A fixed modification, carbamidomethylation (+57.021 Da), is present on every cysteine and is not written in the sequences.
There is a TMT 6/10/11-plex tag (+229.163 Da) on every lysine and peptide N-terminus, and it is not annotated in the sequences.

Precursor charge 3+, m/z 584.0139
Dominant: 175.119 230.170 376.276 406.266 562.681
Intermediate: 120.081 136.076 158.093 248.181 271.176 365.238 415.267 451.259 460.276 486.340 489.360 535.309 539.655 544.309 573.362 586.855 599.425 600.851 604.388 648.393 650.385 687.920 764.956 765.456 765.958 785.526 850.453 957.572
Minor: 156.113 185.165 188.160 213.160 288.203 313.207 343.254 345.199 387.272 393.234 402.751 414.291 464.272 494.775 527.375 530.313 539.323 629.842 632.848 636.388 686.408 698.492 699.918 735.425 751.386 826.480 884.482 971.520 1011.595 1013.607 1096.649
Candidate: M(ox)FLRGDSVIVVLR, secure
Mods: oxidation on M1
Molecular formula: C76[13C]4H137N20[15N]O20S
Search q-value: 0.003
From protein: Small nuclear ribonucleoprotein Sm D2 (SNRPD2, P62316)
Protein positions: 99-111
Ion assignments: 562.681: parent-CH4SO+++, 175.119: y1, 230.170: cleaved tag, 785.526: y7, 599.425: y5, 486.340: y4, 957.572: y9, 271.176: y2-NH3, 120.081: imm(F), 158.093: y1-NH3, 460.276: b2-CH4SO, 573.362: b3-CH4SO, 698.492: y6, 387.272: y3, 632.848: b9++, 288.203: y2, 1096.649: y10-NH3
Probable second peptide in the scan: YAALSDQGLDIK, charge 3, m/z 584.67; its peaks: 376.276: y1, 464.272: b2, 489.360: y2, 535.309: b3, 604.388: y3, 648.393: b4, 735.425: b5, 850.453: b6

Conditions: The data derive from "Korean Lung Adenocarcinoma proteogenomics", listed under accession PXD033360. The specimen is from Homo sapiens. The digest was prepared with trypsin. Mass spectrometer: Q Exactive. Fragmentation method: HCD.